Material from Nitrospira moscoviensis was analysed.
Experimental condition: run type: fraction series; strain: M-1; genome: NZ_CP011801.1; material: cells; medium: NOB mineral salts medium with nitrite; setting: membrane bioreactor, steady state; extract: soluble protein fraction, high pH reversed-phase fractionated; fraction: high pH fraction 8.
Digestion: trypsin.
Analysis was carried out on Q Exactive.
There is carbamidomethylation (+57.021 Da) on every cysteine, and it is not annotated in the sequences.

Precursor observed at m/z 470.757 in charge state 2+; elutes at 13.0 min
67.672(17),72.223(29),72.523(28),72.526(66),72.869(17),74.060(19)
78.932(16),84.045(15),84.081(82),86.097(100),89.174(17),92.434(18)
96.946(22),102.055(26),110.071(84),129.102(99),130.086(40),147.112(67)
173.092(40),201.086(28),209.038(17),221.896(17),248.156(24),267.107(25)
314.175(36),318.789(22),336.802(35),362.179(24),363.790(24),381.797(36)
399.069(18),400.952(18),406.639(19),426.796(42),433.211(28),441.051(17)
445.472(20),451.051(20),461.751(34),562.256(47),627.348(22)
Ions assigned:
ion	m/z
y1 +K	147.112
y2 +T	248.156
y5 +HEL	627.348
b2 +EA	201.086
b3 +L	314.175
y1-H2O	129.102
y1-NH3	130.086
b4-H2O	433.211
b5-H2O	562.256
a1	102.055
a2	173.092
precursor-H2O++	461.751
HE internal	267.107
imm(T)	74.060
imm(E-H2O)	84.045
imm(K-NH3)	84.081
imm(L/I)	86.097
imm(H)	110.071
Peptide call: EALHELTK
ID confidence: highly likely
Next best: none
Modified residues: none
Elemental formula: C41H69N11O14
Intensity explained: 59%
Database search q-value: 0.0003
Precursor neutral mass: 939.499 Da